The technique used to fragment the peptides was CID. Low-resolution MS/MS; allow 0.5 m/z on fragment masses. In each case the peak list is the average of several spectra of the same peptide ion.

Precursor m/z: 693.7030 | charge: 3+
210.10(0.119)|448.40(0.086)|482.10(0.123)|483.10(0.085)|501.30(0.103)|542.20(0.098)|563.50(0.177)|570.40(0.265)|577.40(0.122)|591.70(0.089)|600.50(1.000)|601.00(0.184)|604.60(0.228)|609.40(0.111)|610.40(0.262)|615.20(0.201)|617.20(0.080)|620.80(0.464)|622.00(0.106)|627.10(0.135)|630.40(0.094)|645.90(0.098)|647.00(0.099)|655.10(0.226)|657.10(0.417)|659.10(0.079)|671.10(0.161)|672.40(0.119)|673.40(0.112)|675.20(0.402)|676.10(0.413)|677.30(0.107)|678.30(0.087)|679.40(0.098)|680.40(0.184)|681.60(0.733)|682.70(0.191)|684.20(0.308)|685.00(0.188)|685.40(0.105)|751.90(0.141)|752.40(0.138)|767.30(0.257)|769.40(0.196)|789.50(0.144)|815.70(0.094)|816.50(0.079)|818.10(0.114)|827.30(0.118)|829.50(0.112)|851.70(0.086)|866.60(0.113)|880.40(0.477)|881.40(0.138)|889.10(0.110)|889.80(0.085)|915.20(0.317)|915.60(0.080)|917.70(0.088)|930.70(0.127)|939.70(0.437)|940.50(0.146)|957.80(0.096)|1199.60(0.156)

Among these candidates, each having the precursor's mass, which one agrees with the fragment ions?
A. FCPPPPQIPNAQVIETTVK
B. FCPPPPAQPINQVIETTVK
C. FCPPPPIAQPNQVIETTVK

A, which is FCPPPPQIPNAQVIETTVK.

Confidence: secure, 99%
Fragment assignments: y4 448.40 | b5 542.20 | y5 577.40 | y11^2 600.50 | b12^2 645.90 | y12^2 657.10 | y6-H2O 672.40 | b14^2 751.90 | b7 767.30 | y14^2 769.40 | y7 789.50 | y15^2 818.10 | y16^2 866.60 | b8 880.40 | b8 13C 881.40 | y17^2 915.20 | b17^2 or y8 917.70 | y11 1199.60